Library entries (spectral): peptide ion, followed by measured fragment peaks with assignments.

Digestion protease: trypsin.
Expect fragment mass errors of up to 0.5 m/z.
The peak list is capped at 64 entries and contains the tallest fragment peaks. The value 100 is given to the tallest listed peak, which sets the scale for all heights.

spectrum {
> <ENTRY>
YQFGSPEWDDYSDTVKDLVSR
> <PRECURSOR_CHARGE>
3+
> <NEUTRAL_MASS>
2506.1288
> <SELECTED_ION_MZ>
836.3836
 m/z (Th)       int annotation
   259.04         3
   275.08         8    b2-NH3
   276.21         2
   292.06        54        b2
   293.17         7
   387.22         2
   389.23         2
   394.30         2
   414.31         2
   422.23         2
   437.24         2
   439.32         5        b3
   474.31         3        y4
   479.18         3    b4-NH3
   520.28         2
   565.40         4
   566.30         3
   583.26         6        b5
   585.51         2
   589.38         3        y5
   590.52         2
   642.76         2
   650.50         4
   661.42         2
   687.34         2
   699.62         3
   717.60         2
   730.85         2
   739.74         2
   757.55         2
   758.44         7
   759.39         5
   760.58         2
   816.71         3
   818.48         6
   819.55         5
   825.29         5
   827.70         2
   850.34         5
   881.56         3
   884.60         3
   897.75         2
   918.33         4
   934.41         2
   962.94        19     y16++
   963.79        25
   968.01         3
   974.69         3
  1006.28         3
  1007.86         3
  1013.46         3
  1034.92        15     y18++
  1035.56        17
  1036.24         5
  1066.07         3
  1078.07         6
  1078.92         3
  1099.42         2
  1100.16         4
  1101.42         2
  1108.98       100     y19++
  1164.26         3
  1283.89         3
  1300.00         2
}
Confidence: 99%

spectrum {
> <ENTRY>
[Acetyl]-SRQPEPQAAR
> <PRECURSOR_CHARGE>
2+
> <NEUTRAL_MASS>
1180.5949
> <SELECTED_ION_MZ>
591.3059
 m/z (Th)       int annotation
   175.15        27        y1
   226.25        14
   286.25        43        b2
   358.62         6
   394.03        10
   398.36         7
   406.37         8
   414.45        16        b3
   438.30         8
   451.34         9
   462.34         9
   468.84        11      b8++
   478.30         9
   509.98         9
   525.33        13    y5-NH3
   542.42       100        y5
   567.78        22
   572.92        12
   574.08        11
   582.31        28   p-H2O++
   583.18        16
   612.42        10        a5
   640.20        73        b5
   641.27        22    b5 13C
   707.54         9
   768.55        44        y7
   769.59        16    y7 13C
   807.72        18
   849.40        10
   865.73         9        b7
   880.79        14
   885.60         6
   896.45        12        y8
   936.47        24        b8
   976.66        20
   980.88         9
}
Confidence: 99%